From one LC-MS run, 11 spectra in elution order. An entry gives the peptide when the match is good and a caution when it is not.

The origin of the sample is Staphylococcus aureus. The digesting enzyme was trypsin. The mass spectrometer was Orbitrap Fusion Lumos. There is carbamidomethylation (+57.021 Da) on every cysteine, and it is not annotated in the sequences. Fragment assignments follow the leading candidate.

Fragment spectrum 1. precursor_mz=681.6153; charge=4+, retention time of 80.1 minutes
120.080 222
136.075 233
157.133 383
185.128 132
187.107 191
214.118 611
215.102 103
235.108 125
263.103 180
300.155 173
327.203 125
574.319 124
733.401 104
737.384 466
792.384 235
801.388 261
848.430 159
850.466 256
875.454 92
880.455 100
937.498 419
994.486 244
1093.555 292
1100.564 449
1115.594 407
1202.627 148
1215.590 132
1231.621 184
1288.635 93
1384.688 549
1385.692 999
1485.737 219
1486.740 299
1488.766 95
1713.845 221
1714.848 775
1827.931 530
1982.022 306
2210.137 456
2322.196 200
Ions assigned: 733.401 (y6); 848.430 (y7 +D); 1115.594 (y10 +PAV); 1202.627 (y11 +S); 1488.766 (y14 +SAQ); 1982.022 (y19); 2210.137 (y21 +DI); 737.384 (y21 3+); 185.128 (b2 +AI); 300.155 (b3 +D); 937.498 (b19 2+); 1384.688 (y13-NH3); 157.133 (a2); 1385.692 (y13-NH3 isotope)
Rank 1: AIDVLDITAAHLSAQSPAVDKVETEK at M+2
Est. probability: 0.90
Bond coverage: 9 of 25
Protein match: ATP-dependent Clp protease ATP-binding subunit ClpL (clpL, Q99R88)
Position in protein: 312-337

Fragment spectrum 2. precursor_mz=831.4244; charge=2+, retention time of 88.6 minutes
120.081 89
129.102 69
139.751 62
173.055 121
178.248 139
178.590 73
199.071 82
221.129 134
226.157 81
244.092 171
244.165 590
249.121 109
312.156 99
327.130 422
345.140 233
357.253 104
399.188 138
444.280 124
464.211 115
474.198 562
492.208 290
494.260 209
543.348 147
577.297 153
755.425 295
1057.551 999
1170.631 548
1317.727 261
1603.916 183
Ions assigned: 244.165 (y2 +PK); 357.253 (y3 +I); 444.280 (y4 +S); 543.348 (y5 +V); 755.425 (y7 +PD); 1057.551 (y10 +STN); 1170.631 (y11 +I); 173.055 (b2 +N(deam)G); 244.092 (b3 +A); 345.140 (b4 +T); 492.208 (b5 +F); 129.102 (y1-H2O); 226.157 (y2-H2O); 327.130 (b4-H2O); 474.198 (b5-H2O); 464.211 (a5); 221.129 (int TF-CO); 249.121 (int TF); 312.156 (int PDV); 399.188 (int PDVS); 120.081 (imm F)
Rank 1: N(deam)GATFISTNPDVSIPK
Est. probability: 0.99
Precursor mass error: +2.1 ppm
Bond coverage: 10 of 15
Protein match: Acid sugar phosphatase (nagD, Q99VE8)
Position in protein: 139-154

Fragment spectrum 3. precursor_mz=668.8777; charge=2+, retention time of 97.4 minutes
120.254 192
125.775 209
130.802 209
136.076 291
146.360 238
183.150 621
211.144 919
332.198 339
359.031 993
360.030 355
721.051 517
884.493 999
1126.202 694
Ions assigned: 332.198 (y3 +NAK); 884.493 (y8); 211.144 (b2 +PI); 183.150 (a2)
Rank 1: PIIEPEVNINAK
Est. probability: 0.65

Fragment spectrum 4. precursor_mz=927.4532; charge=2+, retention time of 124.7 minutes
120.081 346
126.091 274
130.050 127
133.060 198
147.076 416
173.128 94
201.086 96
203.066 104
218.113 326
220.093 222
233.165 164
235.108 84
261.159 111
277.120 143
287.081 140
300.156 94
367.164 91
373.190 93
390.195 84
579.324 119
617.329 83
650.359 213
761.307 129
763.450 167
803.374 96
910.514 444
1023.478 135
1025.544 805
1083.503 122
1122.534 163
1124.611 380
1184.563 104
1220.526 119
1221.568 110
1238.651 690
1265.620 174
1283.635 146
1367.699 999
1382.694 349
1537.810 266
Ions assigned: 147.076 (y1 +Q); 218.113 (y2 +A); 390.195 (y4 +TA); 761.307 (b7); 130.050 (y1-NH3); 201.086 (y2-NH3); 287.081 (b3-H2O); 1220.526 (b11-H2O)
Rank 1: GCSIEDVYNLSIITAAQ
Est. probability: 0.90
Precursor mass error: +2.2 ppm
Bond coverage: 4 of 16
Protein match: Phosphate acetyltransferase (pta, P65862)
Position in protein: 309-325
Peptide ends: one end was not made by the enzyme

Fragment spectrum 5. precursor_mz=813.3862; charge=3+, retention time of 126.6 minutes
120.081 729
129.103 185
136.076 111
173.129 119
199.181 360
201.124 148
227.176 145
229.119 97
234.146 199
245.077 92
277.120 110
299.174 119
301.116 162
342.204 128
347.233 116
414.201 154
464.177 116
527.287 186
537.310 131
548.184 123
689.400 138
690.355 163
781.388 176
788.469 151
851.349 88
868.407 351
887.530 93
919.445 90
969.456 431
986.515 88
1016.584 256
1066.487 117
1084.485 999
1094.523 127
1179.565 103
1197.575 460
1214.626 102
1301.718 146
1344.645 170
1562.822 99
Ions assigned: 234.146 (y2 +SK); 347.233 (y3 +I); 537.310 (y4 +W(kyn)); 781.388 (y6 +DE); 868.407 (y7 +S); 969.456 (y8 +T); 1084.485 (y9 +D); 1197.575 (y10 +L); 1344.645 (y11 +F); 227.176 (b2 +II); 342.204 (b3 +D); 527.287 (b5 +NA); 690.355 (b6 +Y); 1094.523 (b9 +FEQ); 129.103 (y1-H2O); 1066.487 (y9-H2O); 1179.565 (y10-H2O); 199.181 (a2); 173.129 (int IS-CO); 201.124 (int IS); 229.119 (int ID); 245.077 (int DE); 277.120 (int FE); 301.116 (int DNA); 414.201 (int IDNA); 120.081 (imm F); 136.076 (imm Y)
Rank 1: IIDNAYFEQFLDTSDEW(kyn)ISK
Est. probability: 0.90
Precursor mass error: +1.7 ppm
Bond coverage: 13 of 19
Protein match: Beta-ketoacyl-[acyl-carrier-protein] synthase III (fabH, P68795)
Position in protein: 16-35

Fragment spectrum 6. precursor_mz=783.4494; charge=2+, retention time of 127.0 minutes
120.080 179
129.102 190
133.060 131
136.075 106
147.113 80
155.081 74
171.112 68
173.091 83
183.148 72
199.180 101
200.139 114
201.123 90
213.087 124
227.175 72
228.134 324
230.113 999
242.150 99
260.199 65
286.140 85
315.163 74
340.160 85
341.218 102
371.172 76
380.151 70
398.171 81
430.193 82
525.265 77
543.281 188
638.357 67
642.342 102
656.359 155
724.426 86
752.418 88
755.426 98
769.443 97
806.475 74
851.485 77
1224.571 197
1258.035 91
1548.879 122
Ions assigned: 133.060 (y1 +N); 230.113 (y2 +P); 227.175 (b2 +LL); 543.281 (b5 +DSN); 656.359 (b6 +L); 769.443 (b7 +L); 213.087 (y2-NH3); 340.160 (y3-H2O); 525.265 (b5-H2O); 752.418 (b7-NH3); 851.485 (b8-NH3); 199.180 (a2); 200.139 (int NL-CO); 228.134 (int NL); 242.150 (int IQ); 315.163 (int SNL); 341.218 (int NLL); 430.193 (int LDSN)
Rank 1: LLDSNLLVINIQPN
Est. probability: 0.90
Precursor mass error: +1.1 ppm
Bond coverage: 6 of 13
Peptide ends: one end was not made by the enzyme

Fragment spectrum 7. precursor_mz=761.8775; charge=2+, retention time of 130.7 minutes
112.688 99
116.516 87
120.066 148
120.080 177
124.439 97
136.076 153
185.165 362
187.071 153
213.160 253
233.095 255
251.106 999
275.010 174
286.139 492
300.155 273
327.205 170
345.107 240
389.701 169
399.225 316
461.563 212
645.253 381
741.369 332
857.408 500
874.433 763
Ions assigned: 120.066 (y1 +T); 251.106 (y2 +M); 213.160 (b2 +VL); 327.205 (b3 +N); 874.433 (b8); 233.095 (y2-H2O); 857.408 (b8-NH3); 185.165 (a2); 187.071 (int EG); 286.139 (int VEG); 300.155 (int EGL); 345.107 (int NDD); 399.225 (int GLVE); 120.080 (imm F)
Rank 1: VLNDDFGLVEGLMT
Est. probability: 0.90
Precursor mass error: +1.3 ppm
Bond coverage: 5 of 13
Peptide ends: one end was not made by the enzyme

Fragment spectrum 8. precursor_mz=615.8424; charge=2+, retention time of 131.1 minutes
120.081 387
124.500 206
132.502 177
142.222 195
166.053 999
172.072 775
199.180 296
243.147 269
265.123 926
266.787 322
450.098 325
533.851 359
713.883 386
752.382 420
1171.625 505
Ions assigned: 166.053 (y1 +M(ox)); 265.123 (y2 +V); 172.072 (b2 +GN); 243.147 (a3)
Rank 1: GNVLDLAIAVVM(ox)
Est. probability: 0.75

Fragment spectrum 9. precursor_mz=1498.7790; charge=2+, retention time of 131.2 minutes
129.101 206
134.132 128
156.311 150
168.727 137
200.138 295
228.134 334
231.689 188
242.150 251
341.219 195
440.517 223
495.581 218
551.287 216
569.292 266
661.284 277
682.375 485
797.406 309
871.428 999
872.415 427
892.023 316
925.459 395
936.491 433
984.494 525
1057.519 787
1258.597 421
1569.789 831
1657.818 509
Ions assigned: 569.292 (y5); 682.375 (y6 +L); 797.406 (y7 +D); 1057.519 (y9 +PY); 1258.597 (y11 +NS); 1569.789 (y14 +PTL); 242.150 (b2 +QL); 129.101 (y1-H2O); 551.287 (y5-H2O); 925.459 (b9-NH3); 200.138 (int QV-CO); 228.134 (int QV); 341.219 (int QVL)
Rank 1: QLSASVEQVLATLSPTLNSPYDLYGTTK
Est. probability: 0.90
Precursor mass error: +1.5 ppm
Bond coverage: 7 of 27
Peptide ends: one end was not made by the enzyme

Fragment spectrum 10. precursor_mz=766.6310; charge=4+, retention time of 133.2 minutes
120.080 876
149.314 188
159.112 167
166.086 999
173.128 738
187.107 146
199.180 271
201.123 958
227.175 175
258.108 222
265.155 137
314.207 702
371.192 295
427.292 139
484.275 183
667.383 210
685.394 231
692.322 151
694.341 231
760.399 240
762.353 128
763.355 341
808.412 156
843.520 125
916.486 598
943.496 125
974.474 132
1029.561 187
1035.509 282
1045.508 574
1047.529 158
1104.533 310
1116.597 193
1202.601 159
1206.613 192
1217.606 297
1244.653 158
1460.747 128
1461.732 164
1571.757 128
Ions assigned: none made
Rank 1: not identified

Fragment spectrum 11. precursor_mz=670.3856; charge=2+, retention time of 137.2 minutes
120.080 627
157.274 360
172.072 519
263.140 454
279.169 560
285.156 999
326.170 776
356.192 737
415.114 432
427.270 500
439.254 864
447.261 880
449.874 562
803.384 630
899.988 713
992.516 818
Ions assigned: 279.169 (y2 +LF); 447.261 (y4 +PA); 172.072 (b2 +GN); 285.156 (b3 +I); 356.192 (b4 +A); 326.170 (int PLD); 439.254 (int PLDL); 120.080 (imm F)
Rank 1: GNIAVPLDLPALF
Est. probability: 0.90
Precursor mass error: +1.4 ppm
Bond coverage: 5 of 12
Peptide ends: one end was not made by the enzyme